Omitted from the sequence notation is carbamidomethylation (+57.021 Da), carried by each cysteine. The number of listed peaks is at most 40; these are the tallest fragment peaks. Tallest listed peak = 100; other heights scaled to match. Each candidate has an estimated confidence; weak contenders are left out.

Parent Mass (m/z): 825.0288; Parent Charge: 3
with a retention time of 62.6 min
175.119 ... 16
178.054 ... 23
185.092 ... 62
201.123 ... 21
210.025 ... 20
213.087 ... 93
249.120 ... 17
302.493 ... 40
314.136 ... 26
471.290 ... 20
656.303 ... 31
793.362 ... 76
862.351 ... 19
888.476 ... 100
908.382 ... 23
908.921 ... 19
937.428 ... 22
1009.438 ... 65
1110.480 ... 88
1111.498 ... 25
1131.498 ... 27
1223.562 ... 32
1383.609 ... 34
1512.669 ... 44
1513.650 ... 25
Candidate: PDTEGTFNVECLTTDHYTGGMK
Posterior probability: 0.99
Formula: C104H157N27O39S2
Theoretical neutral mass: 2472.0573 Da
Bonds covered: 11 of 21
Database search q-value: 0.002
Species: Homo sapiens
Termini: one end was not made by the enzyme
Order not fixed by the main ion series: P1-D2, E4-N8, Y17-K22
Peak labels: y6 at 656.303, y7 at 793.362, y8 at 908.382, y9 at 1009.438, y10 at 1110.480, y11 at 1223.562, y12 at 1383.609, y13 at 1512.669, b2 at 213.087, b3 at 314.136, b8 at 862.351, a2 at 185.092, int. TF at 249.120

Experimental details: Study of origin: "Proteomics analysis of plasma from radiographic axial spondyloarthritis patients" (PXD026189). The material is from Homo sapiens. Proteolytic enzyme: trypsin. The instrument was Q Exactive HF.